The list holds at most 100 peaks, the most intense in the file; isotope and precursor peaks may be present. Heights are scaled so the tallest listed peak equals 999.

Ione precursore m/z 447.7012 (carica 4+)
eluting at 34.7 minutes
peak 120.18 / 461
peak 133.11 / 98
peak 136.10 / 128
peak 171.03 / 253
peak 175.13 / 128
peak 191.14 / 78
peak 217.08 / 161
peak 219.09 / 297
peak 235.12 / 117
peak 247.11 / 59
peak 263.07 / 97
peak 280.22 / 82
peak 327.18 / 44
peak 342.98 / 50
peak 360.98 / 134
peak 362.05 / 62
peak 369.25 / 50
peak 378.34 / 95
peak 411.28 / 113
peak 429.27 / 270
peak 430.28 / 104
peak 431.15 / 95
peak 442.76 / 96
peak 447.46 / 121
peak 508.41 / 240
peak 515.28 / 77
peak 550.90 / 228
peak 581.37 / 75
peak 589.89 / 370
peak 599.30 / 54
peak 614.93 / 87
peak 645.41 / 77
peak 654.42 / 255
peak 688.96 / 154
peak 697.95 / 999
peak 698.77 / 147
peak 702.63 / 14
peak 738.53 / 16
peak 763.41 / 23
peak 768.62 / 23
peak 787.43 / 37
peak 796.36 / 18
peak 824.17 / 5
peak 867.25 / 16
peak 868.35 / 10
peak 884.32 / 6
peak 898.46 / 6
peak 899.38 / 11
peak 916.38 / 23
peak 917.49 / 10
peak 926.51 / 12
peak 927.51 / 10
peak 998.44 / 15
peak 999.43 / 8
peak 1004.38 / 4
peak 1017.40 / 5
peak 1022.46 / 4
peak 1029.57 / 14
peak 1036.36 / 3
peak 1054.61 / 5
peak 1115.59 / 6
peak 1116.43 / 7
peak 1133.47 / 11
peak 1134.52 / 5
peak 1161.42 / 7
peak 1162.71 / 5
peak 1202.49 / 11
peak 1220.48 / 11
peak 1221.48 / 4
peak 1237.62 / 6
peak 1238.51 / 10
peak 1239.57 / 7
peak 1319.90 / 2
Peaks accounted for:
175.13  y1
360.98  y3
599.30  y5
378.34  y6^2+
442.76  y7^2+
589.89  y9^2+
654.42  y10^2+
697.95  y11^2+
763.41  y12^2+
263.07  b2
342.98  y3-H2O
645.41  y10-H2O^2+
688.96  y11-H2O^2+
235.12  a2
508.41  y8^2+ or b8-H2O^2+
120.18  imm. F
136.10  imm. Y
Sequences that fit: {"FDMSEYMERHTVSR": 0.99}
PTMs: none
Mass error: -0.6 ppm
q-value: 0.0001
Order not fixed by the main ion series: F1-D2, Y6-M7, H10-T11, V12-S13

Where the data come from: Digestion: trypsin. The instrument was Orbitrap Fusion, and the fragmentation method was HCD. Fragment masses are of low resolution, good to about 0.5 m/z.